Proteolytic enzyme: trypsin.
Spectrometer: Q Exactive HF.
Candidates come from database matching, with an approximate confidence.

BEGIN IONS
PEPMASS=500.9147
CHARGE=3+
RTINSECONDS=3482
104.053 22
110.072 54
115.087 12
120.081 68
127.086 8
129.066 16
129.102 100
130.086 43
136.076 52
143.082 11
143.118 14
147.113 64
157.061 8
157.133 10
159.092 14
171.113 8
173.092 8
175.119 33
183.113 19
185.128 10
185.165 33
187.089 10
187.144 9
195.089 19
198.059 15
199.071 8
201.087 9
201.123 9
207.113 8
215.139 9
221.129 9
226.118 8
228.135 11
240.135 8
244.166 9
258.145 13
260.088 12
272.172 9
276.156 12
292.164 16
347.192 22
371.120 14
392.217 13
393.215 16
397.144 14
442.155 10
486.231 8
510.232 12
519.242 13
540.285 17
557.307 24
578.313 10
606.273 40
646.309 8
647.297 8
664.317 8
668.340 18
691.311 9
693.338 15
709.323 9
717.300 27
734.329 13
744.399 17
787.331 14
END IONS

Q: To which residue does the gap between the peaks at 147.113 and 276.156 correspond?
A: Between the peaks lies a gap of 129.043, matching glutamate (E), for which the residue mass is 129.043.

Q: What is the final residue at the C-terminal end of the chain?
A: It is lysine (K).

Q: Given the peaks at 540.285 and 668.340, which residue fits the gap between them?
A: The match is glutamine (Q): gap 128.055, residue mass 128.059.

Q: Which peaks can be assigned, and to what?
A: {"147.113": "y1 +K", "276.156": "y2 +E", "347.192": "y3 +A", "519.242": "y5 +GD", "606.273": "y6 +S", "734.329": "y7 +Q", "292.164": "b2 +KY", "393.215": "b3 +T", "540.285": "b4 +F", "668.340": "b5 +Q", "129.102": "y1-H2O", "130.086": "y1-NH3", "258.145": "y2-H2O", "717.300": "y7-NH3", "260.088": "SGD internal", "120.081": "imm F", "136.076": "imm Y"}

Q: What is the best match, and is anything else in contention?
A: KYTFQVQSGDAEK
Estimated probability: 99%

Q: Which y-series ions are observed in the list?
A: y1, y2, y3, y5, y6 and y7.

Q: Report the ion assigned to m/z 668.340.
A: m/z 668.340 corresponds to b5, i.e. the first 5 residues (KYTFQ), charge 1+.

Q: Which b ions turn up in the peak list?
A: b2, b3, b4 and b5.